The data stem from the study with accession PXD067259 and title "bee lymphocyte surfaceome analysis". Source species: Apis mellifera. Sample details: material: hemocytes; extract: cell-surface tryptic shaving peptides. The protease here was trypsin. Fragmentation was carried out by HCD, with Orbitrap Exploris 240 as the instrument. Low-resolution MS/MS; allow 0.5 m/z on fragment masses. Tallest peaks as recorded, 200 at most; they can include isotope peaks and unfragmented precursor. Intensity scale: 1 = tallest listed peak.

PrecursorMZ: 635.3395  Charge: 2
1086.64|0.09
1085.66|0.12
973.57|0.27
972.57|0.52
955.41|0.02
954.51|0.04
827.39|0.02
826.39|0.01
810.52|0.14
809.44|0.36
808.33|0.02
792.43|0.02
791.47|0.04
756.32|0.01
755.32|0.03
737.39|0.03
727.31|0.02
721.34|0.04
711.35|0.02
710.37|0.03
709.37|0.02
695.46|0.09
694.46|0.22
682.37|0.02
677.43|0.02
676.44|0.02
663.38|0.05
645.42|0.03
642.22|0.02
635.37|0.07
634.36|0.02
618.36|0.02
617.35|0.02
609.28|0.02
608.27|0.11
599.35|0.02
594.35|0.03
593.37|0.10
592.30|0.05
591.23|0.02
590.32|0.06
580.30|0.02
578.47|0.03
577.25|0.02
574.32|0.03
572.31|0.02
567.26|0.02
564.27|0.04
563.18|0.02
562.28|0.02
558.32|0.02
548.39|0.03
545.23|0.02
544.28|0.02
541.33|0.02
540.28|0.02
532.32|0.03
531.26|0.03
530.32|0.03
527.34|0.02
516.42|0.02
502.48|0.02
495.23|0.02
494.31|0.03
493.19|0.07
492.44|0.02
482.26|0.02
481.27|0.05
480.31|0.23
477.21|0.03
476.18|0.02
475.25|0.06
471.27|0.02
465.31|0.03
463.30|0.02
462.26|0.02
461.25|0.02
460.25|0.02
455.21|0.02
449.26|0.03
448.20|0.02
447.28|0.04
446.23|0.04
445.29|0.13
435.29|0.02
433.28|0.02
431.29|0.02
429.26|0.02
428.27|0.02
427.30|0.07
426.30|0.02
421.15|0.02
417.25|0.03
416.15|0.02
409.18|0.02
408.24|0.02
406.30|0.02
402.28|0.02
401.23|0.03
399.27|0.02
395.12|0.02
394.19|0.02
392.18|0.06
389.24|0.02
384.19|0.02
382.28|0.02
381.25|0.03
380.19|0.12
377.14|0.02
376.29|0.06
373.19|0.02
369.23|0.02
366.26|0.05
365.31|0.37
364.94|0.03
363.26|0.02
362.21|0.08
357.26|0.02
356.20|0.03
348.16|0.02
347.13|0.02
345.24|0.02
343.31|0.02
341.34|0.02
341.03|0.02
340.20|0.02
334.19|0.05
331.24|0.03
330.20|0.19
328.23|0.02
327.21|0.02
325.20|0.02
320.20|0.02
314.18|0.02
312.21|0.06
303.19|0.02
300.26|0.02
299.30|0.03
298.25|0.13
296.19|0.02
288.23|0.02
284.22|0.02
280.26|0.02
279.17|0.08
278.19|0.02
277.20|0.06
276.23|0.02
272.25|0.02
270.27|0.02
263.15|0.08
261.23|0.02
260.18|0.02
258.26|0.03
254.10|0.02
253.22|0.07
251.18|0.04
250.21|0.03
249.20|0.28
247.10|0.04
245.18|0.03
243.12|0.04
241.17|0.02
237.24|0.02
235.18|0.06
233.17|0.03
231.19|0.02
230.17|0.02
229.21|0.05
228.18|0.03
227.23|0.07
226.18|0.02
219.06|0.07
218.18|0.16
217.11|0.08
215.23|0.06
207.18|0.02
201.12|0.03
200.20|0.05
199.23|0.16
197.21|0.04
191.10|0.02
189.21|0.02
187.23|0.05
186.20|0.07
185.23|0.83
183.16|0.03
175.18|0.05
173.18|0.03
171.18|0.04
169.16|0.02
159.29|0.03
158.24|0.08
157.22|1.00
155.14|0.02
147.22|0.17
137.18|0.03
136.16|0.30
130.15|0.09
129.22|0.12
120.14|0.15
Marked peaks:
120.14  Imm-F
129.22  y_1-H2O
136.16  Imm-Y
147.22  y_1
157.22  a_2
185.23  b_2
218.18  y_2
270.27  a_3
298.25  b_3
365.31  y_3
366.26  y_3 M+1
480.31  y_4
481.27  y_4 M+1
593.37  y_5
594.35  y_5 M+1
694.46  y_6
695.46  y_6 M+1
791.47  y_7-H2O
809.44  y_7
810.52  y_7 M+1
954.51  y_8-H2O
955.41  y_8-H2O M+1
972.57  y_8
973.57  y_8 M+1
1085.66  y_9
1086.64  y_9 M+1
First choice: ALIYDTLDFAK [0.99]
Modifications: none
Theoretical neutral mass: 1268.6653 Da
Error: -0.6 ppm
Intensity explained: 49%
Bonds covered: 9 of 10
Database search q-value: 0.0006
From protein: 40S ribosomal protein S24 (LOC408799, A0A7M7R585)
Position in protein: 74-84
Measured neutral mass: 1268.664 Da
Termini: one end was not made by the enzyme
Order not fixed by the main ion series: A1-L2